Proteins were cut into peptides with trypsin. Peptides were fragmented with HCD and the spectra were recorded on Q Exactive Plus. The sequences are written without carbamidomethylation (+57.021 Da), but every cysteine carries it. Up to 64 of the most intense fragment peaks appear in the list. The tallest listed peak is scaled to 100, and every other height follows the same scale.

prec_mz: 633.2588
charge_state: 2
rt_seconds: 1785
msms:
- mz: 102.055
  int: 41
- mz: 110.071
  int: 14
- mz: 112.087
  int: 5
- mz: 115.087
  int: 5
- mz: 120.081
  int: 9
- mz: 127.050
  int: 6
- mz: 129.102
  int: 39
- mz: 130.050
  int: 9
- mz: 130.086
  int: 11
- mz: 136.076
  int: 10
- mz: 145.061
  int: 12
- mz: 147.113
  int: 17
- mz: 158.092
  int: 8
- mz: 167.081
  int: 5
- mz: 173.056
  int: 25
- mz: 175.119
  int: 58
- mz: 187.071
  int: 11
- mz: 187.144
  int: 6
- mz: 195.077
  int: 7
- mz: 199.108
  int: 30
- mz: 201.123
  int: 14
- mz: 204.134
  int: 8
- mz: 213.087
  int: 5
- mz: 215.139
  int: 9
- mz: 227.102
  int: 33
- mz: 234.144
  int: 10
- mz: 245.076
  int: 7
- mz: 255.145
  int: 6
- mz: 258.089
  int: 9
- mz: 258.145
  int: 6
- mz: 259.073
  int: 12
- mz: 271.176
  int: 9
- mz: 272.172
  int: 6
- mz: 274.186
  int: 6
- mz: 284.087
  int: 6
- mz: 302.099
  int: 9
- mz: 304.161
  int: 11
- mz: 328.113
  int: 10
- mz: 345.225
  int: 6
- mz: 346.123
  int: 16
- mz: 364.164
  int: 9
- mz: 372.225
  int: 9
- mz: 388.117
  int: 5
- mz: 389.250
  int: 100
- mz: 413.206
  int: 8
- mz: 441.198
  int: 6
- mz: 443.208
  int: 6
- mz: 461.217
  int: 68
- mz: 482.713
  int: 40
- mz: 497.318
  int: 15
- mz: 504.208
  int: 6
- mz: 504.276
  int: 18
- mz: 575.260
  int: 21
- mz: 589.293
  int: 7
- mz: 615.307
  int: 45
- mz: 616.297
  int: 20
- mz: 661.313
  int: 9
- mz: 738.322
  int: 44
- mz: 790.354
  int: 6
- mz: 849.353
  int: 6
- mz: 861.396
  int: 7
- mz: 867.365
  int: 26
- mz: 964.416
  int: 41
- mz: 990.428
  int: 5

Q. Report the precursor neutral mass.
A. Evaluating 2 × (m/z − 1.00728) gives 1264.503 Da.

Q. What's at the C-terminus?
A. That is lysine (K).

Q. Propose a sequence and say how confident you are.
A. DGEPEYNPCGK (high)

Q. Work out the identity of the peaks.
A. y1 147.113 | y2 204.134 | y3 364.164 | y4 461.217 | y5 575.260 | y6 738.322 | y7 867.365 | y8 964.416 | y8^2 482.713 | b2 173.056 | b3 302.099 | y1-H2O 129.102 | y1-NH3 130.086 | y4-H2O 443.208 | y7-H2O 849.353 | b3-H2O 284.087 | a2 145.061 | internal-PEYN 504.208 | E immonium 102.055 | Y immonium 136.076

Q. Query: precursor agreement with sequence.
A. Against the calculated m/z of 633.2588, the error is 0.0 ppm.

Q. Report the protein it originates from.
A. Calpain-7 (CAPN7, Q9Y6W3), residues 321 to 331.